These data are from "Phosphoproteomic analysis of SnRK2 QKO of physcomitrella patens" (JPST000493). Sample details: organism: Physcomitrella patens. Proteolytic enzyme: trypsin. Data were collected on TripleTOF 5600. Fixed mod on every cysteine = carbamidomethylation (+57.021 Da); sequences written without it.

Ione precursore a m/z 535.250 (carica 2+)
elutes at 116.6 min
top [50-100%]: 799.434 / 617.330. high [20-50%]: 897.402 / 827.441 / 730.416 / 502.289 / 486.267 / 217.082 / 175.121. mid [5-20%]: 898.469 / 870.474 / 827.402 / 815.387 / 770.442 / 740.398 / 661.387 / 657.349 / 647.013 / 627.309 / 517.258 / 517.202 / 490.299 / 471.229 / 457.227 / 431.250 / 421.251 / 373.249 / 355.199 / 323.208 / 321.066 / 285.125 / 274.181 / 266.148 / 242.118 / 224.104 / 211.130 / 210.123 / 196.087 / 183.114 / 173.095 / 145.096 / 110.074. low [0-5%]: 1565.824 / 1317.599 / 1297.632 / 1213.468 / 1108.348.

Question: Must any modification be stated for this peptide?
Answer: Yes, it bears phosphorylation on S3.

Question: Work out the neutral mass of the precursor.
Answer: 1068.485 Da [(m/z − 1.00728) × 2].

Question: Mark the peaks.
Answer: a2 (145.096), b2 (173.095), y1 (175.121), b3-H3PO4 (242.118), b4-H3PO4 (355.199), y3 (373.249), parent-H3PO4++ (486.267), y4 (502.289), y5 (617.330), y6 (730.416), y7-H3PO4 (799.434), y8-H3PO4 (870.474), y7 (897.402)

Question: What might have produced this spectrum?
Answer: TAS(ph)IDEVVR - 99%

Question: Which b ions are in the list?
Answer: b2.

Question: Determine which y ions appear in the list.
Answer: y1, y3, y4, y5, y6 and y7.

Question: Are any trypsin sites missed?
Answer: No.

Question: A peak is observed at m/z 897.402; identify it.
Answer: That peak, m/z 897.402, is y7: the last 7 residues (SIDEVVR), charge 1+.